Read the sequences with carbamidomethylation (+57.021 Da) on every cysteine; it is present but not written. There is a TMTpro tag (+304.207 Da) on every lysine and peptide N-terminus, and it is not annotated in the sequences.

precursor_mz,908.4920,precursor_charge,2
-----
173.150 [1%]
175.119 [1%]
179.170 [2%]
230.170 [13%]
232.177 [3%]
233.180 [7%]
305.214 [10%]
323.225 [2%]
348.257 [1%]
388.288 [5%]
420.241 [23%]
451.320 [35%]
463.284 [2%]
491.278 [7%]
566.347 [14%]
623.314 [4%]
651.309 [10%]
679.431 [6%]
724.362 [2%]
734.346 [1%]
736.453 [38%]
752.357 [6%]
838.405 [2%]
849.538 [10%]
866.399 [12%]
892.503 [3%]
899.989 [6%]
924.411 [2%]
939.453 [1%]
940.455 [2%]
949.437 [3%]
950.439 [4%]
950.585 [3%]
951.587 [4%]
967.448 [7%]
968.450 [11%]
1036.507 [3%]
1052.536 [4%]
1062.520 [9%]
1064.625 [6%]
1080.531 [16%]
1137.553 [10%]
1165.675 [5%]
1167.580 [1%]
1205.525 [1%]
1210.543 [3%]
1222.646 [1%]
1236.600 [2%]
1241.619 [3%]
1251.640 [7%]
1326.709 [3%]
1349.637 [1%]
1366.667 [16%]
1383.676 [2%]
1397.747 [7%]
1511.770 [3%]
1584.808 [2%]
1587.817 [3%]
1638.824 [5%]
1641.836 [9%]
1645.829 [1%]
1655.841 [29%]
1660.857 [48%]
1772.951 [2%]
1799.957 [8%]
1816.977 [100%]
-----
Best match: DACTNTIGLDK, almost certain, 99%
Modified residues: only the fixed ones
Monoisotopic mass: 1814.9693 Da
Precursor mass error: +0.1 ppm
Matched intensity: 43%
Cleavages seen: 10 of 10
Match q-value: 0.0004
Protein match: Thioredoxin reductase 1, cytoplasmic-like (LOC103050303, A0A9F2N489)
Protein positions: 394-404
Precursor neutral mass: 1814.969 Da
Fragment ions: 305.21 is tag ion; 420.24 is b1; 451.32 is y1; 463.28 is a2; 491.28 is b2; 566.35 is y2; 623.31 is a3; 651.31 is b3; 679.43 is y3; 724.36 is a4; 734.35 is b4-H2O; 736.45 is y4; 752.36 is b4; 838.41 is a5; 849.54 is y5; 866.40 is b5; 939.45 is a6; 949.44 is b6-H2O; 950.59 is y6; 967.45 is b6; 1052.54 is a7; 1062.52 is b7-H2O; 1064.63 is y7; 1080.53 is b7; 1137.55 is b8; 1165.68 is y8

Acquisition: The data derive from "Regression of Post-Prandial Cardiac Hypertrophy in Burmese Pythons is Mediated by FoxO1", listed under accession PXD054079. Source species: Python bivittatus. Digestion enzyme: trypsin. Data acquired on Q Exactive HF-X. Processing: isotope clusters collapsed and converted to charge 1; other peaks left as measured.